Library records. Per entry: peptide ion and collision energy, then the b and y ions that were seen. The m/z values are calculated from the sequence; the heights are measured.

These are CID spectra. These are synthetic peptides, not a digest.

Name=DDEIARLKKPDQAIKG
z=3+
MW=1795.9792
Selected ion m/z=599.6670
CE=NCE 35
| ProductMz | norm. int. | assignment |
| ----- | ----- | ----- |
| 204.134 | 0.05 | y2 |
| 231.061 | 0.03 | b2 |
| 316.174 | 0.01 | y6++ |
| 317.218 | 0.07 | y3 |
| 360.104 | 0.06 | b3 |
| 364.701 | 0.06 | y7++ |
| 388.255 | 0.01 | y4 |
| 407.209 | 0.01 | b7++ |
| 428.748 | 0.08 | y8++ |
| 471.256 | 0.02 | b8++ |
| 473.188 | 0.02 | b4 |
| 492.795 | 0.03 | y9++ |
| 516.314 | 0.08 | y5 |
| 535.304 | 0.29 | b9++ |
| 544.225 | 0.04 | b5 |
| 583.830 | 0.08 | b10++ |
| 627.388 | 0.02 | y11++ |
| 631.341 | 0.02 | y6 |
| 641.344 | 0.16 | b11++ |
| 662.907 | 0.08 | y12++ |
| 700.326 | 0.03 | b6 |
| 705.373 | 0.04 | b12++ |
| 719.449 | 0.08 | y13++ |
| 728.394 | 0.24 | y7 |
| 740.891 | 0.14 | b13++ |
| 783.970 | 0.08 | y14++ |
| 797.433 | 1.00 | b14++ |
| 813.410 | 0.04 | b7 |
| 841.483 | 0.01 | y15++ |
| 856.489 | 0.05 | y8 |
| 861.481 | 0.01 | b15++ |
| 941.505 | 0.18 | b8 |
| 984.584 | 0.01 | y9 |
| 1069.600 | 0.05 | b9 |
| 1097.668 | 0.01 | y10 |
| 1166.653 | 0.01 | b10 |
| 1253.769 | 0.01 | y11 |
| 1281.680 | 0.01 | b11 |
| 1409.738 | 0.01 | b12 |

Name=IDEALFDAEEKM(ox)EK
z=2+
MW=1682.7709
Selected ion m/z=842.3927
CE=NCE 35
| ProductMz | norm. int. | assignment |
| ----- | ----- | ----- |
| 276.155 | 0.04 | y2 |
| 358.161 | 0.07 | b3 |
| 423.191 | 0.12 | y3 |
| 429.198 | 0.37 | b4 |
| 498.221 | 0.04 | y8++ |
| 542.282 | 0.13 | b5 |
| 551.286 | 0.20 | y4 |
| 571.755 | 0.06 | y9++ |
| 628.297 | 0.18 | y10++ |
| 663.816 | 0.37 | y11++ |
| 680.328 | 0.26 | y5 |
| 689.350 | 0.12 | b6 |
| 728.337 | 1.00 | y12++ |
| 769.340 | 0.11 | b13++ |
| 785.851 | 0.30 | y13++ |
| 804.377 | 0.23 | b7 |
| 809.371 | 0.37 | y6 |
| 875.415 | 0.03 | b8 |
| 880.408 | 0.65 | y7 |
| 995.435 | 0.71 | y8 |
| 1004.457 | 0.10 | b9 |
| 1133.500 | 0.13 | b10 |
| 1142.503 | 0.95 | y9 |
| 1255.588 | 0.23 | y10 |
| 1261.595 | 0.08 | b11 |
| 1326.625 | 0.05 | y11 |
| 1408.630 | 0.06 | b12 |
| 1455.667 | 0.02 | y12 |
| 1537.673 | 0.14 | b13 |

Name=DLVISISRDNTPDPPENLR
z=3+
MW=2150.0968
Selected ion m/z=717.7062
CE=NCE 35
| ProductMz | norm. int. | assignment |
| ----- | ----- | ----- |
| 229.118 | 0.15 | b2 |
| 266.148 | 0.01 | y4++ |
| 288.203 | 0.04 | y2 |
| 328.187 | 0.24 | b3 |
| 363.201 | 0.52 | y6++ |
| 402.246 | 0.04 | y3 |
| 441.271 | 0.14 | b4 |
| 469.241 | 1.00 | y8++ |
| 500.277 | 0.03 | b9++ |
| 519.764 | 0.11 | y9++ |
| 528.303 | 0.09 | b5 |
| 531.289 | 0.06 | y4 |
| 557.299 | 0.15 | b10++ |
| 607.822 | 0.81 | b11++ |
| 628.341 | 0.20 | y5 |
| 634.299 | 0.13 | y11++ |
| 641.387 | 0.19 | b6 |
| 656.349 | 0.07 | b12++ |
| 712.350 | 0.03 | y12++ |
| 725.394 | 0.82 | y6 |
| 728.419 | 0.03 | b7 |
| 755.866 | 0.85 | y13++ |
| 762.389 | 0.03 | b14++ |
| 810.915 | 0.06 | b15++ |
| 812.408 | 0.15 | y14++ |
| 840.421 | 0.18 | y7 |
| 855.924 | 0.46 | y15++ |
| 875.436 | 0.10 | b16++ |
| 884.520 | 0.08 | b8 |
| 912.466 | 0.60 | y16++ |
| 932.458 | 0.17 | b17++ |
| 937.474 | 0.54 | y8 |
| 962.000 | 0.07 | y17++ |
| 999.547 | 0.06 | b9 |
| 1018.542 | 0.01 | y18++ |
| 1038.521 | 0.03 | y9 |
| 1113.590 | 0.07 | b10 |
| 1152.564 | 0.02 | y10 |
| 1214.638 | 0.35 | b11 |
| 1267.591 | 0.01 | y11 |
| 1311.690 | 0.01 | b12 |
| 1426.717 | 0.03 | b13 |

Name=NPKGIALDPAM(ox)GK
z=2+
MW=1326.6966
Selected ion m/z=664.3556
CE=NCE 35
| ProductMz | norm. int. | assignment |
| ----- | ----- | ----- |
| 204.134 | 0.01 | y2 |
| 212.103 | 0.01 | b2 |
| 340.198 | 0.04 | b3 |
| 351.170 | 0.02 | y3 |
| 374.189 | 0.01 | y7++ |
| 397.219 | 0.03 | b4 |
| 405.229 | 0.01 | b8++ |
| 409.707 | 0.01 | y8++ |
| 422.207 | 0.01 | y4 |
| 466.250 | 0.01 | y9++ |
| 489.274 | 0.01 | b10++ |
| 510.303 | 0.09 | b5 |
| 519.260 | 1.00 | y5 |
| 558.808 | 0.72 | y11++ |
| 562.792 | 0.01 | b11++ |
| 581.341 | 0.09 | b6 |
| 591.303 | 0.02 | b12++ |
| 607.334 | 0.17 | y12++ |
| 634.286 | 0.15 | y6 |
| 694.425 | 0.10 | b7 |
| 747.371 | 0.12 | y7 |
| 809.452 | 0.71 | b8 |
| 818.408 | 0.23 | y8 |
| 906.504 | 0.01 | b9 |
| 931.492 | 0.08 | y9 |
| 977.541 | 0.02 | b10 |
| 988.513 | 0.40 | y10 |
| 1116.608 | 0.03 | y11 |
| 1124.577 | 0.02 | b11 |
| 1181.598 | 0.01 | b12 |

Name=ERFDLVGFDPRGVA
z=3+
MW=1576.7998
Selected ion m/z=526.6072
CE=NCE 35
| ProductMz | norm. int. | assignment |
| ----- | ----- | ----- |
| 189.123 | 0.01 | y2 |
| 217.113 | 0.01 | b3++ |
| 246.145 | 0.01 | y3 |
| 250.153 | 0.08 | y5++ |
| 274.627 | 0.01 | b4++ |
| 286.151 | 0.01 | b2 |
| 307.666 | 0.06 | y6++ |
| 331.169 | 0.02 | b5++ |
| 380.703 | 0.76 | b6++ |
| 381.201 | 0.76 | y7++ |
| 402.246 | 0.01 | y4 |
| 409.711 | 1.00 | y8++ |
| 433.219 | 0.03 | b3 |
| 459.246 | 0.24 | y9++ |
| 482.748 | 0.53 | b8++ |
| 499.299 | 0.68 | y5 |
| 515.788 | 0.01 | y10++ |
| 540.261 | 0.44 | b9++ |
| 548.246 | 0.03 | b4 |
| 573.301 | 0.01 | y11++ |
| 588.788 | 0.01 | b10++ |
| 614.326 | 0.48 | y6 |
| 646.835 | 0.01 | y12++ |
| 661.330 | 0.38 | b5 |
| 666.838 | 0.03 | b11++ |
| 695.349 | 0.04 | b12++ |
| 724.886 | 0.01 | y13++ |
| 744.883 | 0.89 | b13++ |
| 760.399 | 0.71 | b6 |
| 761.394 | 0.45 | y7 |
| 817.420 | 0.20 | b7 |
| 818.416 | 0.69 | y8 |
| 917.484 | 0.01 | y9 |
| 964.489 | 0.02 | b8 |
| 1030.568 | 0.01 | y10 |
| 1079.516 | 0.04 | b9 |
| 1176.568 | 0.01 | b10 |

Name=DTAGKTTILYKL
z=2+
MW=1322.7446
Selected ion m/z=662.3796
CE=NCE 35
| ProductMz | norm. int. | assignment |
| ----- | ----- | ----- |
| 217.082 | 0.02 | b2 |
| 260.197 | 0.33 | y2 |
| 288.119 | 0.01 | b3 |
| 338.169 | 0.01 | b7++ |
| 345.140 | 0.05 | b4 |
| 394.711 | 0.01 | b8++ |
| 423.260 | 0.28 | y3 |
| 426.265 | 0.01 | y7++ |
| 451.253 | 0.02 | b9++ |
| 473.235 | 0.07 | b5 |
| 490.313 | 0.04 | y8++ |
| 518.824 | 0.14 | y9++ |
| 536.344 | 0.24 | y4 |
| 554.342 | 0.46 | y10++ |
| 574.283 | 0.17 | b6 |
| 596.832 | 0.20 | b11++ |
| 604.866 | 0.71 | y11++ |
| 649.428 | 0.08 | y5 |
| 675.331 | 0.03 | b7 |
| 750.476 | 0.10 | y6 |
| 788.415 | 0.27 | b8 |
| 851.524 | 0.34 | y7 |
| 901.499 | 0.64 | b9 |
| 979.619 | 0.07 | y8 |
| 1036.640 | 0.19 | y9 |
| 1064.562 | 1.00 | b10 |
| 1107.677 | 0.07 | y10 |
| 1192.657 | 0.03 | b11 |
| 1208.725 | 0.01 | y11 |

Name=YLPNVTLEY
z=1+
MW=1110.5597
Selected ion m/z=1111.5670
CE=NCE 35
| ProductMz | norm. int. | assignment |
| ----- | ----- | ----- |
| 311.124 | 0.02 | y2 |
| 424.208 | 0.02 | y3 |
| 488.250 | 0.01 | b4 |
| 525.255 | 0.12 | y4 |
| 587.319 | 0.17 | b5 |
| 624.324 | 0.02 | y5 |
| 688.366 | 0.16 | b6 |
| 738.367 | 0.02 | y6 |
| 801.451 | 0.40 | b7 |
| 835.420 | 1.00 | y7 |
| 930.493 | 0.64 | b8 |
| 948.504 | 0.02 | y8 |

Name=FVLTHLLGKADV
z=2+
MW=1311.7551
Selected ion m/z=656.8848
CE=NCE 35
| ProductMz | norm. int. | assignment |
| ----- | ----- | ----- |
| 233.113 | 0.02 | y2 |
| 247.144 | 0.14 | b2 |
| 304.150 | 0.02 | y3 |
| 356.213 | 0.01 | b6++ |
| 360.228 | 0.04 | b3 |
| 426.751 | 0.08 | y8++ |
| 432.245 | 0.07 | y4 |
| 441.266 | 0.01 | b8++ |
| 461.276 | 0.05 | b4 |
| 477.274 | 0.08 | y9++ |
| 489.267 | 0.34 | y5 |
| 505.313 | 0.10 | b9++ |
| 533.816 | 0.33 | y10++ |
| 540.832 | 0.35 | b10++ |
| 583.351 | 0.05 | y11++ |
| 598.335 | 1.00 | b5 |
| 598.345 | 1.00 | b11++ |
| 602.351 | 0.29 | y6 |
| 711.419 | 0.26 | b6 |
| 715.435 | 0.22 | y7 |
| 824.503 | 0.44 | b7 |
| 852.494 | 0.28 | y8 |
| 881.524 | 0.13 | b8 |
| 953.541 | 0.25 | y9 |
| 1009.619 | 0.17 | b9 |
| 1066.625 | 0.20 | y10 |
| 1080.656 | 0.04 | b10 |
| 1165.694 | 0.01 | y11 |
| 1195.683 | 0.01 | b11 |

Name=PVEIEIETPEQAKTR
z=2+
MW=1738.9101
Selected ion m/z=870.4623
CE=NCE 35
| ProductMz | norm. int. | assignment |
| ----- | ----- | ----- |
| 276.167 | 0.03 | y2 |
| 326.171 | 0.19 | b3 |
| 404.262 | 0.03 | y3 |
| 415.230 | 0.01 | y7++ |
| 439.255 | 0.21 | b4 |
| 465.754 | 0.01 | y8++ |
| 475.299 | 0.07 | y4 |
| 530.275 | 0.01 | y9++ |
| 568.298 | 0.38 | b5 |
| 586.817 | 0.05 | y10++ |
| 603.357 | 0.11 | y5 |
| 651.338 | 0.04 | y11++ |
| 681.382 | 0.21 | b6 |
| 707.880 | 0.14 | y12++ |
| 732.400 | 0.04 | y6 |
| 772.402 | 0.40 | y13++ |
| 783.406 | 0.02 | b14++ |
| 810.424 | 0.21 | b7 |
| 821.936 | 0.05 | y14++ |
| 829.453 | 1.00 | y7 |
| 911.472 | 0.18 | b8 |
| 930.500 | 0.77 | y8 |
| 1008.525 | 0.01 | b9 |
| 1059.543 | 0.80 | y9 |
| 1137.567 | 0.03 | b10 |
| 1172.627 | 0.56 | y10 |
| 1265.626 | 0.02 | b11 |
| 1301.670 | 0.46 | y11 |
| 1336.663 | 0.03 | b12 |
| 1414.754 | 0.10 | y12 |
| 1464.758 | 0.01 | b13 |
| 1543.796 | 0.04 | y13 |
| 1565.806 | 0.04 | b14 |
| 1642.865 | 0.01 | y14 |

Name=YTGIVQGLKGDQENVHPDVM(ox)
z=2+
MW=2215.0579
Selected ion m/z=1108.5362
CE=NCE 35
| ProductMz | norm. int. | assignment |
| ----- | ----- | ----- |
| 322.140 | 0.01 | b3 |
| 380.149 | 0.01 | y3 |
| 435.224 | 0.02 | b4 |
| 477.201 | 0.49 | y4 |
| 509.290 | 0.01 | b10++ |
| 534.292 | 0.03 | b5 |
| 600.253 | 0.01 | y10++ |
| 614.260 | 0.15 | y5 |
| 630.833 | 0.01 | b12++ |
| 662.351 | 0.05 | b6 |
| 695.354 | 0.01 | b13++ |
| 713.329 | 0.03 | y6 |
| 719.372 | 0.02 | b7 |
| 749.354 | 0.01 | y13++ |
| 752.376 | 0.02 | b14++ |
| 801.910 | 0.03 | b15++ |
| 827.372 | 0.08 | y7 |
| 832.456 | 0.12 | b8 |
| 841.894 | 0.02 | y15++ |
| 870.439 | 0.37 | b16++ |
| 891.428 | 0.15 | y16++ |
| 918.966 | 0.04 | b17++ |
| 947.970 | 0.02 | y17++ |
| 956.414 | 0.05 | y8 |
| 960.551 | 0.11 | b9 |
| 976.479 | 0.98 | b18++ |
| 976.481 | 0.98 | y18++ |
| 1017.573 | 0.16 | b10 |
| 1026.013 | 0.54 | b19++ |
| 1084.473 | 0.15 | y9 |
| 1132.600 | 0.35 | b11 |
| 1199.500 | 0.05 | y10 |
| 1256.521 | 0.41 | y11 |
| 1260.658 | 0.04 | b12 |
| 1384.616 | 0.20 | y12 |
| 1389.701 | 0.11 | b13 |
| 1497.700 | 0.03 | y13 |
| 1503.744 | 0.06 | b14 |
| 1554.722 | 0.19 | y14 |
| 1602.812 | 0.34 | b15 |
| 1682.780 | 0.03 | y15 |
| 1739.871 | 1.00 | b16 |
| 1781.849 | 0.04 | y16 |
| 1836.924 | 0.01 | b17 |
| 1951.951 | 0.01 | b18 |
| 1951.954 | 0.01 | y18 |